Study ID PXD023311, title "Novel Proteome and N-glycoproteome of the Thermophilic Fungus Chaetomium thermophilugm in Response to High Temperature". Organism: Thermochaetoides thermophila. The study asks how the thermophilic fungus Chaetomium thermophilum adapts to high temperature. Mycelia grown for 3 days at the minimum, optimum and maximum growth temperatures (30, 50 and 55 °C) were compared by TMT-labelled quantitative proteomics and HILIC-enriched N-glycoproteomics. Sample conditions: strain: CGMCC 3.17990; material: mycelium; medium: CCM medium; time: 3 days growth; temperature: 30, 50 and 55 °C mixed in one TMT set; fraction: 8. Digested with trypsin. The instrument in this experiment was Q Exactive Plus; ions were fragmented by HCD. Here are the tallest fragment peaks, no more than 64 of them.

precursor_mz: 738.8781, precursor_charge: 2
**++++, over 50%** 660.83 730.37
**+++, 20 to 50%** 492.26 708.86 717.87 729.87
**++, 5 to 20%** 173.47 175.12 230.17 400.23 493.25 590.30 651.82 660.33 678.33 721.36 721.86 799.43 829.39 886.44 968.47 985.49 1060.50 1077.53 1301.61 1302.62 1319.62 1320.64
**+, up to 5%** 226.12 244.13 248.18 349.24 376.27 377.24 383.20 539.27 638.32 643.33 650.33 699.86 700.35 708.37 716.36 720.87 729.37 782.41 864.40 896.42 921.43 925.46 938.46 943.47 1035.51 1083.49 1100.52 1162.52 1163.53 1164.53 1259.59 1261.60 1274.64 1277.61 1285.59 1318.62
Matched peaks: 175.12 y1 +R, 400.23 y3 +PQ, 799.43 y6 +WGR, 985.49 y8 +GE, 493.25 y8²⁺, 1100.52 y9 +N[Deamidated], 377.24 b1 +[TMT6plex]-F, 492.26 b2 +N[Deamidated], 678.33 b4 +GE, 864.40 b5 +W, 921.43 b6 +G, 1077.53 b7 +R, 539.27 b7²⁺, 651.82 b9²⁺ +PQ, 383.20 y3-NH3, 782.41 y6-NH3, 968.47 y8-NH3, 1083.49 y9-NH3, 1060.50 b7-NH3, 349.24 a1, 650.33 a4, 729.87 precursor-H2O²⁺, 730.37 precursor-NH3²⁺, 226.12 internal PQ, 230.17 intact tag
Shortlist:
1. [TMT6plex]-FN[Deamidated]GEWGRPQR, probability 99%
Cleavages seen: 7 of 9
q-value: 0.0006
Source protein: Glucoamylase (CTHT_0002240, G0RZA2)
Residues whose order the peaks leave open: G3-E4, P8-Q9